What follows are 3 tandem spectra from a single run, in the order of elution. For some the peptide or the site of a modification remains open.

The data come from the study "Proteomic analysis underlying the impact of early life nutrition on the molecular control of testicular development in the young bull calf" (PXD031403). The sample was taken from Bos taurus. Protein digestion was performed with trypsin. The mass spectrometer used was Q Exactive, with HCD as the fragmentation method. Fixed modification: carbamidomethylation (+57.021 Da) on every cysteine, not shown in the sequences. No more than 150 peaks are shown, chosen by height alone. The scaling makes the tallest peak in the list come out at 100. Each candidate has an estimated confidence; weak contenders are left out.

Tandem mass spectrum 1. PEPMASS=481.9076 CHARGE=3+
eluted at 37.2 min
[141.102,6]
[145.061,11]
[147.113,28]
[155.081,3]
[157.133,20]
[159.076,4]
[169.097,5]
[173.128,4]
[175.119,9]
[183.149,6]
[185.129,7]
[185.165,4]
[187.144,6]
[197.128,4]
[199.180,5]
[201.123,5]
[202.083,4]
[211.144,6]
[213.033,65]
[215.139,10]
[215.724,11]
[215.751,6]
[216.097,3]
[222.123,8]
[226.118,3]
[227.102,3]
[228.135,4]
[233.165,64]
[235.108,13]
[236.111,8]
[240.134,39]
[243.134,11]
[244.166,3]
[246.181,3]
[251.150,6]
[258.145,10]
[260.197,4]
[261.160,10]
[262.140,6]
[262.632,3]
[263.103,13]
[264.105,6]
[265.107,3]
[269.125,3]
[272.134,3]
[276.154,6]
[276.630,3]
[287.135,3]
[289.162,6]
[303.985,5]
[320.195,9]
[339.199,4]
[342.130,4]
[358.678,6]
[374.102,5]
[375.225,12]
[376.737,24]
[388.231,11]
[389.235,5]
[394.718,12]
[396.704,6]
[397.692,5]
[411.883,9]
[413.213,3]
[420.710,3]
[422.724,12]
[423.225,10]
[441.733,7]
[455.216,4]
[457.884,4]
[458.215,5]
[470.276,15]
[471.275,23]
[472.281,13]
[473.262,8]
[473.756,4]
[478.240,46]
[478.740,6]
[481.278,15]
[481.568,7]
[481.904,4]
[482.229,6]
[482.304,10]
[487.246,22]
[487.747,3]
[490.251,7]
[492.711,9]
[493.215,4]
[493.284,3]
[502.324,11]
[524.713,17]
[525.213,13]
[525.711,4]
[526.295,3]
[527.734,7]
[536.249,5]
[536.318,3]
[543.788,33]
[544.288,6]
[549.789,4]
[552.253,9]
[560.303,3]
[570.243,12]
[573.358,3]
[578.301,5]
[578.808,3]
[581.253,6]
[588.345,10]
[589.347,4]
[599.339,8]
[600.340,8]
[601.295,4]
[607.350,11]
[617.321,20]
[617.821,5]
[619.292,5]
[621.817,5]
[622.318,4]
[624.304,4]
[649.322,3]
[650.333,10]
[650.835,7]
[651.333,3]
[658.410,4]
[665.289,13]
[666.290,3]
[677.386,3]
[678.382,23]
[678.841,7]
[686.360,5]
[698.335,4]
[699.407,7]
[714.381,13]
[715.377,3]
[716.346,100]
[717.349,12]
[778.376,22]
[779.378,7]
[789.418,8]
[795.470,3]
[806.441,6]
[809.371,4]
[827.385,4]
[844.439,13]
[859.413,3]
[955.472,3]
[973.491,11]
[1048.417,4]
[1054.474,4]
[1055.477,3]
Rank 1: SGGSGSSEHLDALVK
Assignment confidence: 0.70
Interpreted peaks: 145.061 = b2, 147.113 = y1, 202.083 = b3, 246.181 = y2, 481.904 = prec+++, 549.789 = y10++, 578.301 = y11++, 578.808 = y11++ iso1, 621.817 = y12++, 622.318 = y12++ iso1, 650.333 = y13++, 650.835 = y13++ iso1, 651.333 = y13++ iso2, 658.410 = y6, 678.841 = y14++, 795.470 = y7

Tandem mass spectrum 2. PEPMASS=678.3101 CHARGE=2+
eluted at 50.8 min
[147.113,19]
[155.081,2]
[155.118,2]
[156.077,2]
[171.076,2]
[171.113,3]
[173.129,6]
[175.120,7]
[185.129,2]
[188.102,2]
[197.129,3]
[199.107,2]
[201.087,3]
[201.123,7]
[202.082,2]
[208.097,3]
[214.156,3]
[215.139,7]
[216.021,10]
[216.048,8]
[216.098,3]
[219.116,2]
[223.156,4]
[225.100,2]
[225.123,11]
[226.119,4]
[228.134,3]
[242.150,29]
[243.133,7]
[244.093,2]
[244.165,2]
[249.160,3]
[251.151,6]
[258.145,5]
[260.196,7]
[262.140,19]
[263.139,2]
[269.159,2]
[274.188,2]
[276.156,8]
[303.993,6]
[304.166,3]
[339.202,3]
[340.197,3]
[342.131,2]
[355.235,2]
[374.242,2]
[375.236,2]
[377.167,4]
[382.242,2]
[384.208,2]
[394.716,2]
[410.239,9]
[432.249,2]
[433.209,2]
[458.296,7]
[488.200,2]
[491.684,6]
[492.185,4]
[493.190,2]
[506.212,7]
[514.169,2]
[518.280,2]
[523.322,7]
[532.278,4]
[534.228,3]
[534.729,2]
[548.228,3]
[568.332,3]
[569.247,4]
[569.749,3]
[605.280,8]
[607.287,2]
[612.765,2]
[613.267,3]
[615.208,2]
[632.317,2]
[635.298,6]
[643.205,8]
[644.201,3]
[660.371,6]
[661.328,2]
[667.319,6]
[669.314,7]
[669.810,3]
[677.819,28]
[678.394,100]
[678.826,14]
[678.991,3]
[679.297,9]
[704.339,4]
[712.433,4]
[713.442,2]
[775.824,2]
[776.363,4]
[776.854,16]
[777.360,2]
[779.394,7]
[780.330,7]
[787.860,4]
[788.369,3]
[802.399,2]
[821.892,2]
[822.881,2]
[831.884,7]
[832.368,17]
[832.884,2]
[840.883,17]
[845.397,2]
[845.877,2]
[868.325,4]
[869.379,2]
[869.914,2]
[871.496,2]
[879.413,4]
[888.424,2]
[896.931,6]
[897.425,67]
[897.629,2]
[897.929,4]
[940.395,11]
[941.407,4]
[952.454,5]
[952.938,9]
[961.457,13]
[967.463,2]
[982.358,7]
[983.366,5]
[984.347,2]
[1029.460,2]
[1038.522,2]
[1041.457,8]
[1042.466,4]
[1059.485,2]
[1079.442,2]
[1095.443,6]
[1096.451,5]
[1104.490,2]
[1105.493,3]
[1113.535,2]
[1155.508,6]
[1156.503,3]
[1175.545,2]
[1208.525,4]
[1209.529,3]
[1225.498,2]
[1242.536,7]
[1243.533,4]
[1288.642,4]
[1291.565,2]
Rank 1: LSNTCFN[+0.9840]EIEK
Assignment confidence: 0.90
Modified residues: deamidation on N7
Molecular formula: C57H90N14O22S
Stretches of unproven order: C5-N7, E8-I9
Interpreted peaks: 147.113 = y1, 173.129 = a2, 201.123 = b2, 258.145 = y2-H2O, 276.156 = y2, 518.280 = y4, 569.247 = y9-H2O++, 569.749 = y9-H2O++ iso1, 612.765 = y10-H2O++, 613.267 = y10-H2O++ iso1, 669.314 = prec-H2O++, 669.810 = prec-H2O++ iso1, 940.395 = y7, 1041.457 = y8, 1042.466 = y8 iso1, 1155.508 = y9, 1156.503 = y9 iso1, 1225.498 = y10-NH3, 1242.536 = y10, 1243.533 = y10 iso1

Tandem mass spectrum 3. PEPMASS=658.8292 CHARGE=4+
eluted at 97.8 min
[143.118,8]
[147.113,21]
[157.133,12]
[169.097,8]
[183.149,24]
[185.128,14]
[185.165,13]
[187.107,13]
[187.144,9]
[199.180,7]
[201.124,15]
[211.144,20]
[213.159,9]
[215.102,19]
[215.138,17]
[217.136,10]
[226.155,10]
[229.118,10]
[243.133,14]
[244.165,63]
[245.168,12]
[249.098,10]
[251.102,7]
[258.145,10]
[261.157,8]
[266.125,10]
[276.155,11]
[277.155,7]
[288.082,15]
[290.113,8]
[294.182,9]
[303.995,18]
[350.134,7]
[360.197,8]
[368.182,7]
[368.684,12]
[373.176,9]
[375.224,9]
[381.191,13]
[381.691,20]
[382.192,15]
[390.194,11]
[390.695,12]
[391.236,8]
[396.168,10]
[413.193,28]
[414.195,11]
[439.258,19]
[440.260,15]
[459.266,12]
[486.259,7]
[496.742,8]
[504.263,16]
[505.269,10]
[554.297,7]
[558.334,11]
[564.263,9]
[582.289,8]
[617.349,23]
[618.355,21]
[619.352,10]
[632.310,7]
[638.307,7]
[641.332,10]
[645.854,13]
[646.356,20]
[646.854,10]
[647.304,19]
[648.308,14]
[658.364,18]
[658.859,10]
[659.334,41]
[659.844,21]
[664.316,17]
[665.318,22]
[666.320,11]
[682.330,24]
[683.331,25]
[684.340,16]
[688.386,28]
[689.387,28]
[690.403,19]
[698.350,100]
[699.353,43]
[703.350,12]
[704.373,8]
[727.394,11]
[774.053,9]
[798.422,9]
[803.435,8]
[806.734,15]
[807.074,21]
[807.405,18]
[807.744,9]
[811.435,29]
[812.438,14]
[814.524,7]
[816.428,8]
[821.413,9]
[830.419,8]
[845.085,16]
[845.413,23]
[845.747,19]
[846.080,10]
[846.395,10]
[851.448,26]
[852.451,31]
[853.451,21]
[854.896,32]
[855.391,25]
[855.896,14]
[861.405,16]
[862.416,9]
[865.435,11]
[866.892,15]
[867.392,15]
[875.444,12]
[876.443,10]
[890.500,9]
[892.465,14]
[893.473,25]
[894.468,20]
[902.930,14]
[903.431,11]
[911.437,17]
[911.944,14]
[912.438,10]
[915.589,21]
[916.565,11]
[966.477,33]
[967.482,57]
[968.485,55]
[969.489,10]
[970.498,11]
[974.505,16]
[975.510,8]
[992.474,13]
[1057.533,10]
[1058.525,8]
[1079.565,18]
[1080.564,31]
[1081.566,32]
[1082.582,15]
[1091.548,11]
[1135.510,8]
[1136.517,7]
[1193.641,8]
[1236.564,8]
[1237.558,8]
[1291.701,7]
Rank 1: VDVFREDLCTKTEN[+0.9840]LLGSYFPK
Assignment confidence: 0.85
Modified residues: deamidation on N14
Molecular formula: C118H182N28O38S
Stretches of unproven order: V3-R5, E6-D7, C9-K11, T12-N14
Interpreted peaks: 147.113 = y1, 187.107 = a2, 215.102 = b2, 226.155 = y2-H2O, 244.165 = y2, 245.168 = y2 iso1, 258.145 = internal-LGS, 391.236 = y3, 554.297 = y4, 617.349 = b5, 641.332 = y5, 682.330 = b11++, 698.350 = y6, 699.353 = y6 iso1, 806.734 = y20+++, 807.074 = y20+++ iso1, 807.405 = y20+++ iso2, 807.744 = y20+++ iso3, 811.435 = y7, 812.438 = y7 iso1, 845.085 = y21+++, 845.413 = y21+++ iso1, 845.747 = y21+++ iso2, 846.080 = y21+++ iso3, 846.395 = b14-NH3++, 854.896 = b14++, 855.391 = b14++ iso1, 855.896 = b14++ iso2, 861.405 = b7, 902.930 = b15-NH3++, 903.431 = b15-NH3++ iso1, 911.437 = b15++, 911.944 = b15++ iso1, 912.438 = b15++ iso2, 974.505 = b8, 975.510 = b8 iso1